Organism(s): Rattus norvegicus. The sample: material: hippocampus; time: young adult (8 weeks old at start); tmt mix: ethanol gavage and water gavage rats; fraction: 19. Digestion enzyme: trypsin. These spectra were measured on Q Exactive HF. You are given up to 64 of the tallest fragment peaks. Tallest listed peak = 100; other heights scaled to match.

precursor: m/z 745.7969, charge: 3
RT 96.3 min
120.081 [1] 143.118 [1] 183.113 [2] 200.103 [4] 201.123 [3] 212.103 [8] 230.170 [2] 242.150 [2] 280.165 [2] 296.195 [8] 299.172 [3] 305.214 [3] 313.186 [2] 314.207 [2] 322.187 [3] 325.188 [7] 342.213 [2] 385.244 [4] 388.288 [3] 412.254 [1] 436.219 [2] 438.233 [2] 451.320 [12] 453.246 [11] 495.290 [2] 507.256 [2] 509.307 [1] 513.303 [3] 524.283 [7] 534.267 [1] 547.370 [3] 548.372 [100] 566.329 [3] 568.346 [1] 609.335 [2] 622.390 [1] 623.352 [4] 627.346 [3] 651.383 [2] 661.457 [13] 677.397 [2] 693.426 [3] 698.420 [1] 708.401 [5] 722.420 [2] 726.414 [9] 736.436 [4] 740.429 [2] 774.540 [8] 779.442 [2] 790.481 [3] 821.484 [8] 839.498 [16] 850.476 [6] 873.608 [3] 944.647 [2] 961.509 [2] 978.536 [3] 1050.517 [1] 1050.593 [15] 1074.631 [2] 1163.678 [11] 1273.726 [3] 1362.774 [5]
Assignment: VTIAQGGVLPNIQAVLLPK[TMTpro]
Assignment confidence: high, 99%
Error: +0.1 ppm | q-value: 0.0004 | Neutral mass: 2234.369 Da
Identified fragments: y1 = 451.320, y2 = 548.372, y3 = 661.457, y4 = 774.540, y5 = 873.608, y6 = 944.647, b2 = 201.123, b3 = 314.207, b4 = 385.244, b5 = 513.303, b7 = 627.346, b8 = 726.414, b9 = 839.498, b11 = 1050.593, b12 = 1163.678, b14 = 1362.774, b2-H2O = 183.113, b3-H2O = 296.195, b5-H2O = 495.290, b7-H2O = 609.335, b8-H2O = 708.401, b9-H2O = 821.484, b13-H2O = 1273.726, a8 = 698.420, int AQ = 200.103, int PN = 212.103, int IQ = 242.150, int QAV = 299.172, int IAQ = 313.186, int LPN = 325.188, int IQAV = 412.254, int PNIQ = 453.246, int PNIQA = 524.283, int PNIQAV = 623.352, whole tag = 305.214